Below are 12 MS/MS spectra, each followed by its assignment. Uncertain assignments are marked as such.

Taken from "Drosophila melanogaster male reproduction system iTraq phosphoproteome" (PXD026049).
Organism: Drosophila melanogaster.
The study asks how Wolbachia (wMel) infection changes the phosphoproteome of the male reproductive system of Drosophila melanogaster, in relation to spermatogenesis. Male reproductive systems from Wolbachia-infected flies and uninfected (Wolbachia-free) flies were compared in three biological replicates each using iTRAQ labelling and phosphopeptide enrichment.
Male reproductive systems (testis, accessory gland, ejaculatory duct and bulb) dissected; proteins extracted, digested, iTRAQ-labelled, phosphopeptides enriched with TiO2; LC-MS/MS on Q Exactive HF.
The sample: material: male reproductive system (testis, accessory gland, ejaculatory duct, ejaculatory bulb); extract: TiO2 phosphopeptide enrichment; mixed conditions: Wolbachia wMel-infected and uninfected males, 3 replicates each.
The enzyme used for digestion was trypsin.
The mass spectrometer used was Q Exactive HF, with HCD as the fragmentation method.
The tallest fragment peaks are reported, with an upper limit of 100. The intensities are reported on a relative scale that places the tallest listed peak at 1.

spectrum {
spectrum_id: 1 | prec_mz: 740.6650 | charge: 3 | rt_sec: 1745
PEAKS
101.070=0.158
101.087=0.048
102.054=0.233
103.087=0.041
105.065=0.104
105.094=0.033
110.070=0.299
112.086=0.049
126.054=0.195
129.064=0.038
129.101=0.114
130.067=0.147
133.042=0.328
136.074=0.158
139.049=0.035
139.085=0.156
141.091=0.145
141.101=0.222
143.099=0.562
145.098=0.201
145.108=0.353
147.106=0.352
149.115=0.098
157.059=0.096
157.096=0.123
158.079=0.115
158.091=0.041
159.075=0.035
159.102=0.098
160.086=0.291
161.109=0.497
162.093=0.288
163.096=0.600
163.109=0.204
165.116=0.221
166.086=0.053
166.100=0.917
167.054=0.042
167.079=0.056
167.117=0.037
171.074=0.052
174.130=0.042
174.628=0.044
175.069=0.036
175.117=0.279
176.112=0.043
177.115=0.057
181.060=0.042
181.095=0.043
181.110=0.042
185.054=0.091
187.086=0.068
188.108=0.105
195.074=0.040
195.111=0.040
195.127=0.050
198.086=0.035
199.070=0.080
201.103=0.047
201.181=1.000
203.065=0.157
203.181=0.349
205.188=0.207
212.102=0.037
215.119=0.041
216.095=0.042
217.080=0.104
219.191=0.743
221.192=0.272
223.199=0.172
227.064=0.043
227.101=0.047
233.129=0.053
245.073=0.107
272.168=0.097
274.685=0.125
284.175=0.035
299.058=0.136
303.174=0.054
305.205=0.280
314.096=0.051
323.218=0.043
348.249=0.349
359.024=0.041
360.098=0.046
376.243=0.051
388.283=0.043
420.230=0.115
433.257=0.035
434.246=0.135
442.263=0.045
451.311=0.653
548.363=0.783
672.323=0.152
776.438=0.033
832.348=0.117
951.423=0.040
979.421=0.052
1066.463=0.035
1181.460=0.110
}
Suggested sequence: TGLREDC[Carbamidomethyl]FSDEDSC[Carbamidomethyl]PK[iTRAQ8plex] (probable, 85%)
Peak identities:
548.36: y2
451.31: y1
133.04: imm. C(cam)
102.05: imm. E
672.32: b6
274.69: y2^2
832.35: b7
1181.46: b10
979.42: b8
112.09: imm. R-NH3
951.42: a8
159.08: b2

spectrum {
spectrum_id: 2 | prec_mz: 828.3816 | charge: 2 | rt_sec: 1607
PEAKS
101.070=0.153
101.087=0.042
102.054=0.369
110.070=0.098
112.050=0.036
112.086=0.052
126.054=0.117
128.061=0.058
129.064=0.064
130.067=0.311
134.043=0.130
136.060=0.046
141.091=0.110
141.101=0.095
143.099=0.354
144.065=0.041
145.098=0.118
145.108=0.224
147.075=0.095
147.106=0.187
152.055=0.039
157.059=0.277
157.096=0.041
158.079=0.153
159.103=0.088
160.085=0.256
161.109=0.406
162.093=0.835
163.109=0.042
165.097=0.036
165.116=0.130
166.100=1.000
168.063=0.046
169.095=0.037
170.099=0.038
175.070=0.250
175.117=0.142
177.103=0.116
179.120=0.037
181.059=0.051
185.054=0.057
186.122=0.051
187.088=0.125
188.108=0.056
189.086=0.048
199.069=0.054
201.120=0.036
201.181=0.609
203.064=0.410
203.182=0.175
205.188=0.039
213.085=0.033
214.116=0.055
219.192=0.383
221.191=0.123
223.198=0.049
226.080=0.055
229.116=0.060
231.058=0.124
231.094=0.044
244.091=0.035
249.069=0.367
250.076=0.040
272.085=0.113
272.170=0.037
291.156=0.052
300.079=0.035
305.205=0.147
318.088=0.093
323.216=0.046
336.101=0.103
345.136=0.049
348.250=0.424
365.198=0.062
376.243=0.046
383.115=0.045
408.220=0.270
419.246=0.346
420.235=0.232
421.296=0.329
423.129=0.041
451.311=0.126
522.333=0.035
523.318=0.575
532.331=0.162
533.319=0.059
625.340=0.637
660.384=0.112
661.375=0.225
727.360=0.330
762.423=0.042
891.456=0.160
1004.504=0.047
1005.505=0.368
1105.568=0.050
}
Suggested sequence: [iTRAQ8plex]-N[Deamidated]LQTENVESSDD (probable, 85%); or [iTRAQ8plex]-NLQ[Deamidated]TENVESSDD (outside chance, 5%)
The site of the modification is ambiguous.
Peak identities (best match):
102.05: imm. E
1005.51: b6
249.07: y2
420.24: b1
661.38: b3
891.46: b5
101.07: imm. Q
134.04: y1
231.06: y2-H2O
336.10: y3
318.09: y3-H2O
533.32: b2
762.42: b4
423.13: y4

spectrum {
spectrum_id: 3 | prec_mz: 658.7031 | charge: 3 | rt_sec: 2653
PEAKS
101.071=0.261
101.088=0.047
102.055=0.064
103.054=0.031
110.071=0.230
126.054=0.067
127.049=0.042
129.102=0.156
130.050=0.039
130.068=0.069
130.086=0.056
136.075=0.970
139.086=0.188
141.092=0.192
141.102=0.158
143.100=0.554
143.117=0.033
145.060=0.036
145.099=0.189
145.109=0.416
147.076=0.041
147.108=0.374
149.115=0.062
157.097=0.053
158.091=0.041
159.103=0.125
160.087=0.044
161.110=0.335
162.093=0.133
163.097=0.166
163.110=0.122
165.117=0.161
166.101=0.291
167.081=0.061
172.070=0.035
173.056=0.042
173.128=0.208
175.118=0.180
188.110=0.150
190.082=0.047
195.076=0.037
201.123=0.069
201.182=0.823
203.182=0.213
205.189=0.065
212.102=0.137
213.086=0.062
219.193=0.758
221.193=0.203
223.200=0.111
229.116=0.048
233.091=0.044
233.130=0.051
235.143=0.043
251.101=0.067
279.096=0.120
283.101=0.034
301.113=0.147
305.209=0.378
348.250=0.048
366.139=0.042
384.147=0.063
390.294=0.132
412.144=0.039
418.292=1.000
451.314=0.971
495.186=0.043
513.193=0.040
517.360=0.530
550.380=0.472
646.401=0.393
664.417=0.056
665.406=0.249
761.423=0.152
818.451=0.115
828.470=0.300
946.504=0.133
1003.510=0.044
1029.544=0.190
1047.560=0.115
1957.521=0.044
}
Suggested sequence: [iTRAQ8plex]-IVEN[Deamidated]GQTVYDVK[iTRAQ8plex] (secure, 99%)
Peak identities:
418.29: b1
451.31: y1
136.08: imm. Y
517.36: b2
550.38: y2
646.40: b3
305.21: whole tag
828.47: y4
101.07: imm. Q
665.41: y3
1029.54: b7-H2O
761.42: b4
301.11: internal N[Deamidated]GQ
946.50: b6
390.29: a1
818.45: b5
1047.56: b7
102.06: imm. E

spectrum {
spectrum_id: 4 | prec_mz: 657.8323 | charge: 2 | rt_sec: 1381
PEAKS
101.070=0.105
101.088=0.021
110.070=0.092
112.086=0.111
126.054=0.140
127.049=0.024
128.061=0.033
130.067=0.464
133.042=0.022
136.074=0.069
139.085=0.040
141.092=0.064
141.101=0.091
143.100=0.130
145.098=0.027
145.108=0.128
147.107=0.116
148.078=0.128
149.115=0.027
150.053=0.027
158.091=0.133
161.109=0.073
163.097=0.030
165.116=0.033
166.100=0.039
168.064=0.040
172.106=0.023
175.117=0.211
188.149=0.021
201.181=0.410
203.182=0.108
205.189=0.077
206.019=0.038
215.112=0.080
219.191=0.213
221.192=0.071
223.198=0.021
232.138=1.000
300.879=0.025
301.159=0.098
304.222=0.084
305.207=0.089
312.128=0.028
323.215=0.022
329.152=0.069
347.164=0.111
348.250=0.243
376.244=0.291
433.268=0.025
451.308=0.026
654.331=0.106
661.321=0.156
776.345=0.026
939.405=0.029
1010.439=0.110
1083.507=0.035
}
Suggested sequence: [iTRAQ8plex]-AYDLSNN[Deamidated]GR (secure, 99%)
Peak identities:
232.14: y2
376.24: b1
348.25: a1
175.12: y1
661.32: y6
158.09: y1-NH3
112.09: imm. R-NH3
347.16: y3
654.33: b3
305.21: whole tag
215.11: y2-NH3
329.15: y3-H2O
136.07: imm. Y
1083.51: b7
939.41: y8
776.35: y7

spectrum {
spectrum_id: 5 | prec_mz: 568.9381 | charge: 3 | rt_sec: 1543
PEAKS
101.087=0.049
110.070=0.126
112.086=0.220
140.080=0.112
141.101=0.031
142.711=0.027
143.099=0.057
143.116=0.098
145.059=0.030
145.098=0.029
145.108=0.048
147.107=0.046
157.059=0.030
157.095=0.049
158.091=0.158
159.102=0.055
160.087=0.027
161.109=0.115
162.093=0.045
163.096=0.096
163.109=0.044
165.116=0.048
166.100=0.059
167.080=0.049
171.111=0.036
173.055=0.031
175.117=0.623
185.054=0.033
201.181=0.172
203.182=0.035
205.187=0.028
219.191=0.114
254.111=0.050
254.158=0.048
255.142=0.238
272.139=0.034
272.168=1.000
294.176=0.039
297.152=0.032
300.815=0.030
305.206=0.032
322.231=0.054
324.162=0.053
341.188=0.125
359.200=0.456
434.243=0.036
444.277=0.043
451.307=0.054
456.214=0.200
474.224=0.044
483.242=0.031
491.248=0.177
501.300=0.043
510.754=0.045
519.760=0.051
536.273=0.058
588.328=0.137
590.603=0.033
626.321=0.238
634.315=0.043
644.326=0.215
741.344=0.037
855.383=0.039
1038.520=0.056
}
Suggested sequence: [iTRAQ8plex]-RGS[Phospho]FGGDGLDSPR (probable, 85%)
Peak identities:
272.17: y2
175.12: y1
359.20: y3
255.14: y2-NH3
626.32: y6-H2O
112.09: imm. R-NH3
644.33: y6
456.21: y4-H2O
158.09: y1-NH3
341.19: y3-H2O
143.12: internal GL-CO
536.27: precursor-H3PO4^3
254.16: y2-H2O
510.75: b8-H3PO4^2
474.22: y4
501.30: b2-NH3
855.38: y9-H2O
294.18: b3-H3PO4^2
741.34: y7-H2O
171.11: internal GL
305.21: whole tag
173.06: internal GD
145.06: internal GD-CO

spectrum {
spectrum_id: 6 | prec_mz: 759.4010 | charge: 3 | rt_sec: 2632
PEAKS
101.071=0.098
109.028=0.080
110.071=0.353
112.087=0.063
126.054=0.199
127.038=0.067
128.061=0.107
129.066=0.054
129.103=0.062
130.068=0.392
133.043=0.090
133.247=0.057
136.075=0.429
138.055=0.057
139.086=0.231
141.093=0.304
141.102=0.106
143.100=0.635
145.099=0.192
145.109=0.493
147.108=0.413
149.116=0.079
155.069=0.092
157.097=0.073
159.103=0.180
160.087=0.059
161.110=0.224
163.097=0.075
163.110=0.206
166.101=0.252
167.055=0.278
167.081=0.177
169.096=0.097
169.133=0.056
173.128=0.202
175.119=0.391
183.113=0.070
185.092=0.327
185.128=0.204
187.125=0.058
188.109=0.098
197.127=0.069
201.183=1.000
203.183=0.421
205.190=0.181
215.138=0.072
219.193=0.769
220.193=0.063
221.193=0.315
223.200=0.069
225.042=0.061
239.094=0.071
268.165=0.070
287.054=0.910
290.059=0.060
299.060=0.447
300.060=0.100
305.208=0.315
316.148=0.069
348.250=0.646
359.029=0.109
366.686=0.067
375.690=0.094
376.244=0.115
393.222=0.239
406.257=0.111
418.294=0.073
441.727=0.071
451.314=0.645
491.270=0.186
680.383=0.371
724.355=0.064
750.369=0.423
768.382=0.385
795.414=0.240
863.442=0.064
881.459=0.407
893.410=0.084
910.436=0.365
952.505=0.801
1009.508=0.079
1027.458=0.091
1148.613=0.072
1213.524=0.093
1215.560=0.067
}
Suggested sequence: [iTRAQ8plex]-TC[Carbamidomethyl]TTLALTTVDN[Deamidated]NDK[iTRAQ8plex] (probable, 95%)
Peak identities:
952.51: b6
451.31: y1
750.37: b4-H2O
881.46: b5
768.38: b4
680.38: y3
910.44: y5
305.21: whole tag
795.41: y4
406.26: b1
133.04: imm. C(cam)
893.41: y5-NH3
1009.51: y6
1148.61: b8-H2O
316.15: internal TVD
863.44: b5-H2O

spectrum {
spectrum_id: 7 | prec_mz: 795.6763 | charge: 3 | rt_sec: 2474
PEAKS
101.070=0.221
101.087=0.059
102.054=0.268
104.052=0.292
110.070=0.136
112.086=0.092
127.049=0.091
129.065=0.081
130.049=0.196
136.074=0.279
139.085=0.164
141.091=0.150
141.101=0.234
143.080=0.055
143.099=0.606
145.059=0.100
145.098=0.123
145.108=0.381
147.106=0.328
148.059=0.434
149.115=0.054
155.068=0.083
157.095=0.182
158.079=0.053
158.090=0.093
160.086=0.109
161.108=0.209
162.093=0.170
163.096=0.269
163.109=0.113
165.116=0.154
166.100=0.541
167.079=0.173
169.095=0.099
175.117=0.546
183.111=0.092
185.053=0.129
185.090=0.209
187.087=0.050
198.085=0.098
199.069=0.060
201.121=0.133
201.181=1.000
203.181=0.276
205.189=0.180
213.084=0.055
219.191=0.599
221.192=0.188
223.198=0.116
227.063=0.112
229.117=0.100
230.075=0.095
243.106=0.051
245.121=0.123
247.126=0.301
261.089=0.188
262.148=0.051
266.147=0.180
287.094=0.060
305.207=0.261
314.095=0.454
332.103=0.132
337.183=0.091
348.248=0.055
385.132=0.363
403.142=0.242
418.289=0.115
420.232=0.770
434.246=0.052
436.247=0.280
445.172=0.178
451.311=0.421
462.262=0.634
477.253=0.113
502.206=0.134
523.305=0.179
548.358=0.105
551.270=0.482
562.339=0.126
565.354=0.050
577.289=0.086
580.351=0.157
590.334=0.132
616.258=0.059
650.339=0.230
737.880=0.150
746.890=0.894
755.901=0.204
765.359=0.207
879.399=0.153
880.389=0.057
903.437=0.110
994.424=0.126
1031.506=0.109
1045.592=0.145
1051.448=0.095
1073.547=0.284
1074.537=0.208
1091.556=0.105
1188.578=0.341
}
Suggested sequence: [iTRAQ8plex]-MDVDNN[Deamidated]GQSAAGNDPSMEVE (uncertain, 55%); or [iTRAQ8plex]-MDVDN[Deamidated]NGQSAAGNDPSMEVE (outside chance, 10%)
Peak identities (best match):
551.27: b2
148.06: y1
247.13: y2
104.05: imm. M
436.25: b1
102.05: imm. E
305.21: whole tag
650.34: b3
101.07: imm. Q
765.36: b4
130.05: y1-H2O
879.40: b5
994.42: b6
229.12: y2-H2O
1051.45: b7

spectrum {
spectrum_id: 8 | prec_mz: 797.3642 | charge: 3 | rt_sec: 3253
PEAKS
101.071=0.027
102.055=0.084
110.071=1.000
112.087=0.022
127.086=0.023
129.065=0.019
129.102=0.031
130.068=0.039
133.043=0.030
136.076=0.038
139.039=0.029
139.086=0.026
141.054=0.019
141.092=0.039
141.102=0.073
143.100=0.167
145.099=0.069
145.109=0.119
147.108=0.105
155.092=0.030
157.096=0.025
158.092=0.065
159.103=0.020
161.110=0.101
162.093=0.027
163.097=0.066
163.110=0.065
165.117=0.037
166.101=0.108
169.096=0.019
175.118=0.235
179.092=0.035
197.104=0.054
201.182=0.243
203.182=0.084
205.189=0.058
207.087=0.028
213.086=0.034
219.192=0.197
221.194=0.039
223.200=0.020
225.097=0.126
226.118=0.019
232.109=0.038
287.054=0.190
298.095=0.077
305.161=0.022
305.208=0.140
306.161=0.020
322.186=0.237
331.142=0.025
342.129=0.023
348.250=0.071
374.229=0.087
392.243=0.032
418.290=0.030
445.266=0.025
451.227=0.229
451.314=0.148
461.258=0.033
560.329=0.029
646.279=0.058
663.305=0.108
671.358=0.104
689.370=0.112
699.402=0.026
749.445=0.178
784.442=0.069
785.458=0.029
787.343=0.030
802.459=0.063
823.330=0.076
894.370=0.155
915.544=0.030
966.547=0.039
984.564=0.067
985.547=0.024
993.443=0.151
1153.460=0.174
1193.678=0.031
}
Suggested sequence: [iTRAQ8plex]-SS[Phospho]VEILSHC[Carbamidomethyl]VAC[Carbamidomethyl]PDEFR (probable, 85%); or [iTRAQ8plex]-S[Phospho]SVEILSHC[Carbamidomethyl]VAC[Carbamidomethyl]PDEFR (outside chance, 10%)
The site of the modification is ambiguous.
Peak identities (best match):
110.07: imm. H
322.19: y2
175.12: y1
451.23: y3
1153.46: y9
894.37: y7
993.44: y8
225.10: internal SH
689.37: b4-H3PO4
663.31: y5
102.06: imm. E
298.10: internal HC[Carbamidomethyl]
823.33: y6
158.09: y1-NH3
802.46: b5-H3PO4
646.28: y5-NH3
197.10: internal SH-CO
213.09: internal PD
461.26: b2-H3PO4
392.24: b1
787.34: b4
915.54: b6-H3PO4
133.04: imm. C(cam)
560.33: b3-H3PO4
207.09: internal SH-H2O
331.14: internal C[Carbamidomethyl]VA
342.13: internal PDE
305.16: y2-NH3
112.09: imm. R-NH3
226.12: y3^2

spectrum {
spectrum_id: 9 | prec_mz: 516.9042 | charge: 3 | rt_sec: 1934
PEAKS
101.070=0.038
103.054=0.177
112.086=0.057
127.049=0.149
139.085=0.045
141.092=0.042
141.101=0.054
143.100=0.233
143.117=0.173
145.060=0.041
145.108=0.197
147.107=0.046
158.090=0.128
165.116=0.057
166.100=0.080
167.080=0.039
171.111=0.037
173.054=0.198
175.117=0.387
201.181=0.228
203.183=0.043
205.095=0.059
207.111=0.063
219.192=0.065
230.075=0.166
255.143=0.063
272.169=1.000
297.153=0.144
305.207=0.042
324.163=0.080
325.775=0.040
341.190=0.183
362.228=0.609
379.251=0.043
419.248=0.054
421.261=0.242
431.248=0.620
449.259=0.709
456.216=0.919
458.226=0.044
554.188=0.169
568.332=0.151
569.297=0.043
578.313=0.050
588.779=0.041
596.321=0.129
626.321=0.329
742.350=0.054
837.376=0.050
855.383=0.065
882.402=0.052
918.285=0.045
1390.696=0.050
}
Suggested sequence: [iTRAQ8plex]-GSFGGDGLDS[Phospho]PR (probable, 85%)
Peak identities:
272.17: y2
456.22: y4-H3PO4
449.26: b2
431.25: b2-H2O
362.23: b1
175.12: y1
626.32: y6-H3PO4
421.26: a2
173.05: internal GD
341.19: y3-H3PO4
143.12: internal GL-CO
554.19: y4
230.08: internal GGD
568.33: a3
596.32: b3
158.09: y1-NH3
855.38: y9-H3PO4
255.14: y2-NH3
205.10: internal FG
112.09: imm. R-NH3
882.40: b7
578.31: b3-H2O
569.30: y5-H3PO4
305.21: whole tag
145.06: internal GD-CO
171.11: internal GL

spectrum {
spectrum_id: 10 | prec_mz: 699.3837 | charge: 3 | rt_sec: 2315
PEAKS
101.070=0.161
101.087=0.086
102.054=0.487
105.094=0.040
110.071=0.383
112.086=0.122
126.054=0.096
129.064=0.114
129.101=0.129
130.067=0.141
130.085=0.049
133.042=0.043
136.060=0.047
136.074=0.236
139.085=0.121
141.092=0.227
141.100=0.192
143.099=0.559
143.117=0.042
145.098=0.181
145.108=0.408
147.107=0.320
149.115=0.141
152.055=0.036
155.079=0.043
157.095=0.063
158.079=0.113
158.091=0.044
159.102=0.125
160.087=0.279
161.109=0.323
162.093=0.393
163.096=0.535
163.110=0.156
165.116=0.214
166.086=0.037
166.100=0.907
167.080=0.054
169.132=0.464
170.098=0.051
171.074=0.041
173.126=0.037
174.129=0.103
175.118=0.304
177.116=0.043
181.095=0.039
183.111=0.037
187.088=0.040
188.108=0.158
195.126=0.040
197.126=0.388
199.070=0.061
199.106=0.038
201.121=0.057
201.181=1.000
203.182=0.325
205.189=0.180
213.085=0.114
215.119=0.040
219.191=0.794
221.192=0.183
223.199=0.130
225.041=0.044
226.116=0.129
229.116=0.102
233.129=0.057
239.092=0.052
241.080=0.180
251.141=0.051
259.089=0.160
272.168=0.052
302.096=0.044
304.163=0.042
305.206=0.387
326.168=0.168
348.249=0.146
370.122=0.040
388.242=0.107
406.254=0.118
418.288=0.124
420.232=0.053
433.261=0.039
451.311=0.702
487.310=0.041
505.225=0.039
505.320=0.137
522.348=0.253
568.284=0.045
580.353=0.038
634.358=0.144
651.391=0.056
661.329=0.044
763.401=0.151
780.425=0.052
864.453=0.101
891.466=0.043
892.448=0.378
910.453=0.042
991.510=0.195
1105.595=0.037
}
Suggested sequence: [iTRAQ8plex]-TVEEEVPVEEEAK[iTRAQ8plex] (probable, 90%)
Peak identities:
451.31: y1
102.05: imm. E
305.21: whole tag
892.45: b5
522.35: y2
991.51: b6
763.40: b4
634.36: b3
505.32: b2
406.25: b1
864.45: a5
651.39: y3
780.43: y4
891.47: y5-H2O
487.31: b2-H2O
1105.60: y7

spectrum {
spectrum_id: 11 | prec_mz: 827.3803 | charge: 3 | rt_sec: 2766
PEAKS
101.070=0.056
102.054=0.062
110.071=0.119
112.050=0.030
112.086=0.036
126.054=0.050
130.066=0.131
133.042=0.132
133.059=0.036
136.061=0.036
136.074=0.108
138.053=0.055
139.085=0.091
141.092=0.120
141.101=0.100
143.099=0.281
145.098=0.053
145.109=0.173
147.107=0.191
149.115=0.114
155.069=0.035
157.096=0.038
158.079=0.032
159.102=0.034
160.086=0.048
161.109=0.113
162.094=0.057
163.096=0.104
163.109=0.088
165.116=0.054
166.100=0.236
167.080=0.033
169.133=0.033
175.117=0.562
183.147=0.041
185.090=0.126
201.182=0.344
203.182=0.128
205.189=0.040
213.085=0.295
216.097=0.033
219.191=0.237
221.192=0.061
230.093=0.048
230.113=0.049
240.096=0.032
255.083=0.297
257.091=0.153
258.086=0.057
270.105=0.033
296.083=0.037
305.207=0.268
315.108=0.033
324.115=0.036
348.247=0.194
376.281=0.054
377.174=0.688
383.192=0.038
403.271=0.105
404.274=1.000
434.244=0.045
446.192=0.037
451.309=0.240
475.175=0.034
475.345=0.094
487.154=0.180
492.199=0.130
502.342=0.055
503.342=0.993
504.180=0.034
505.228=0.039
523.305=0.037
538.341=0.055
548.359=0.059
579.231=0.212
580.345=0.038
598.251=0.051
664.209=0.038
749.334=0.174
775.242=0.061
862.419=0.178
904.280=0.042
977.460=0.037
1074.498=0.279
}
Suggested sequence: [iTRAQ8plex]-VVPC[Carbamidomethyl]GGDC[Carbamidomethyl]QEPDLGLSN[Deamidated]SDR (secure, 99%)
Peak identities:
404.27: b1
503.34: b2
377.17: y3
175.12: y1
1074.50: y10
305.21: whole tag
579.23: y5
487.15: internal PC[Carbamidomethyl]GGD
862.42: y8
749.33: y7
133.04: imm. C(cam)
492.20: y4
475.35: a2
102.05: imm. E
101.07: imm. Q
376.28: a1
383.19: internal PDLG
112.09: imm. R-NH3
475.18: y4-NH3
315.11: internal PC[Carbamidomethyl]G

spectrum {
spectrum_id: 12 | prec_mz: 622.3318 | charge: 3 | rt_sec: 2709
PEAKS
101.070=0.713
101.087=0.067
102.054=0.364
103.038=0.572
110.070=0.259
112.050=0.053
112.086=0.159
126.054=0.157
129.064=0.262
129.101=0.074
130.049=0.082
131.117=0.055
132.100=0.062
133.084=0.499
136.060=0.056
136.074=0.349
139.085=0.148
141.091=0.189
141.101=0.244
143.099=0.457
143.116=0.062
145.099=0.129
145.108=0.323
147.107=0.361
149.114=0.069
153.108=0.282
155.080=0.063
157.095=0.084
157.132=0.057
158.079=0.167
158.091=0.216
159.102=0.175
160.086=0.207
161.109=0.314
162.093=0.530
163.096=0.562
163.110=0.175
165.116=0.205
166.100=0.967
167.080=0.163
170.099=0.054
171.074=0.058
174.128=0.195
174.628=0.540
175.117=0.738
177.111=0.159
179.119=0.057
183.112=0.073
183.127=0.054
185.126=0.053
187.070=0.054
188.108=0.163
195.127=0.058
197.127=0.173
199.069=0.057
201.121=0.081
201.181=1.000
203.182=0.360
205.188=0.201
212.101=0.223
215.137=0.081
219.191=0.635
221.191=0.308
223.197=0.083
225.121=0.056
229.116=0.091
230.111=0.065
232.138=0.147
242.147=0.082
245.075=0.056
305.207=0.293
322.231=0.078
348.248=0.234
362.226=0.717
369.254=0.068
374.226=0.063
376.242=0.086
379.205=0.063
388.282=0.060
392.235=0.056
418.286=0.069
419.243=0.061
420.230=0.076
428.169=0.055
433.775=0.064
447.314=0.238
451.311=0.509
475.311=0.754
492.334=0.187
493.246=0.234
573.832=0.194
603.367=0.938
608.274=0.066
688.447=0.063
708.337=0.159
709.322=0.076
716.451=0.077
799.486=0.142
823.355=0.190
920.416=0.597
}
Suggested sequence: [iTRAQ8plex]-GLQLTQPNTN[Deamidated]NFGR (uncertain, 60%); or [iTRAQ8plex]-GLQLTQPN[Deamidated]TNNFGR (outside chance, 35%)
The site of the modification is ambiguous.
Peak identities (best match):
603.37: b3
475.31: b2
175.12: y1
362.23: b1
101.07: imm. Q
920.42: y8
305.21: whole tag
447.31: a2
493.25: y4
158.09: y1-NH3
823.36: y7
112.09: imm. R-NH3
232.14: y2
799.49: b5-H2O
716.45: b4
709.32: y6
608.27: y5
379.21: y3